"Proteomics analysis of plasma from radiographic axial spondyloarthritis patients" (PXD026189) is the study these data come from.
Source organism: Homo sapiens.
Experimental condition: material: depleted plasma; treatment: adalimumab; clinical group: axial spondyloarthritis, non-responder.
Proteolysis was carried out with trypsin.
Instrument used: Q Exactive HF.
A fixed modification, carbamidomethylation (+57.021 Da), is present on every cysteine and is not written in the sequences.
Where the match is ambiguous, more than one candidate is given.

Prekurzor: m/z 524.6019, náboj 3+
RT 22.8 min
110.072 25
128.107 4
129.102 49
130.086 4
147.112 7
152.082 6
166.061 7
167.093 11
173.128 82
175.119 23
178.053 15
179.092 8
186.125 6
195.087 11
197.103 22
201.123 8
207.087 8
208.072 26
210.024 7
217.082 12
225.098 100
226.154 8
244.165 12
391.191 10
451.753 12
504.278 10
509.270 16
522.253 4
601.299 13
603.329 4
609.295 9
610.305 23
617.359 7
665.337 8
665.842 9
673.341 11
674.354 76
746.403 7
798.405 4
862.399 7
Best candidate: SHKW[Oxidation]DRELISER
How sure: 90%
Modified residues: oxidation on W4
Chemical formula: C67H106N22O22
Calculated monoisotopic mass: 1570.7852 Da
Bonds covered: 9 of 11
Protein: Hemopexin (HPX, P02790)
Protein's organism: Homo sapiens
Observed mass: 1570.784 Da
Residues the ladder does not order: S1-H2, S10-E11
Fragment ions:
175.12,y1+
391.19,y3+
504.28,y4+
617.36,y5+
746.40,y6+
451.75,y7++
509.27,y8++
610.31,y9++
674.35,y10++
225.10,b2+
601.30,y9-H2O++
665.84,y10-NH3++
207.09,b2-H2O+
197.10,a2+
173.13,internal IS-CO
201.12,internal IS
217.08,internal SE
110.07,Imm-H